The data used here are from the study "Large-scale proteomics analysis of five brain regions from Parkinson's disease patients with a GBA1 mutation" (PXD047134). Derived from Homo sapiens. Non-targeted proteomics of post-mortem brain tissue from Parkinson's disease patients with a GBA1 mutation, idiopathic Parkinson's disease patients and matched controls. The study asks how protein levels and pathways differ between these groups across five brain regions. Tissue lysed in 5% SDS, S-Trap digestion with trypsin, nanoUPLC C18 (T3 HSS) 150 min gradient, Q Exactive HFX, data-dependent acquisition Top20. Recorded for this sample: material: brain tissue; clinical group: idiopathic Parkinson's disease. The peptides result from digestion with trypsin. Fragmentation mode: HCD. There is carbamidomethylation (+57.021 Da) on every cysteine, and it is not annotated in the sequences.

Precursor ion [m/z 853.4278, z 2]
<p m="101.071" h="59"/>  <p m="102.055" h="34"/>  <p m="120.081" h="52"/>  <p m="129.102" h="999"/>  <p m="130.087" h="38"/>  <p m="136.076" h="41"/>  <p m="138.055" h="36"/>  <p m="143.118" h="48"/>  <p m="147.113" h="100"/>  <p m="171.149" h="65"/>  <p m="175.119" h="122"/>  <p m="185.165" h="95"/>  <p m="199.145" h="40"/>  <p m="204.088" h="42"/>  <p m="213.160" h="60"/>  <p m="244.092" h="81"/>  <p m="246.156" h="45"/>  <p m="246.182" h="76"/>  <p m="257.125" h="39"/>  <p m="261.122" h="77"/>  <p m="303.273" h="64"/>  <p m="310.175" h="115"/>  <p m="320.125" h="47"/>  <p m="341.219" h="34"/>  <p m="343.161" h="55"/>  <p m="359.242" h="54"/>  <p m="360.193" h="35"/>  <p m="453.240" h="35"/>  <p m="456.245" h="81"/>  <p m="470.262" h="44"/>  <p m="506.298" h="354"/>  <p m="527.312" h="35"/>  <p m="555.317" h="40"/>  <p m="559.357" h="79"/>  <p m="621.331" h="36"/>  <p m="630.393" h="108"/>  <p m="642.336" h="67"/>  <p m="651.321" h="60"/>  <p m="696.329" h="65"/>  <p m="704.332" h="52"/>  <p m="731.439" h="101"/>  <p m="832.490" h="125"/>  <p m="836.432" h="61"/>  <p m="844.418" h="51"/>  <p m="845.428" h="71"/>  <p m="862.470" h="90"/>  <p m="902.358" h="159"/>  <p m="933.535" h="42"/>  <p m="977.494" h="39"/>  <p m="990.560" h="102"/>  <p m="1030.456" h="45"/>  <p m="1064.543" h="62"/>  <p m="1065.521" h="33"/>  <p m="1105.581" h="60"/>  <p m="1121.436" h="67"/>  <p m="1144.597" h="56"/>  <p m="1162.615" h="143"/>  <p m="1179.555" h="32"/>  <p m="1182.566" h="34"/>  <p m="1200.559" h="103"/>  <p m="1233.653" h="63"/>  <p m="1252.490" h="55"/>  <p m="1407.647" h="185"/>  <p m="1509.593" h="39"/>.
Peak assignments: {"147.113": "y1 +K", "246.182": "y2 +V", "506.298": "y4 +PY", "621.331": "y5 +D", "862.470": "y8 +GLA", "977.494": "y9 +N(deam)", "1179.555": "y11 +DS", "1407.647": "y13 +PM", "704.332": "y13(2+)", "642.336": "b6", "1200.559": "b12", "129.102": "y1-H2O", "130.087": "y1-NH3", "143.118": "a2", "844.418": "prec-H2O(2+)", "360.193": "PYV internal", "136.076": "imm Y"}
Best hit: GLKPMDSN(deam)GLADPYVK (confident)
Molecular formula: C75H120N18O25S
Calculated mass: 1704.8393 Da
Mass error: +1.0 ppm
Explained intensity: 43%
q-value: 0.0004
Taxon: Homo sapiens
Precursor neutral mass: 1704.841 Da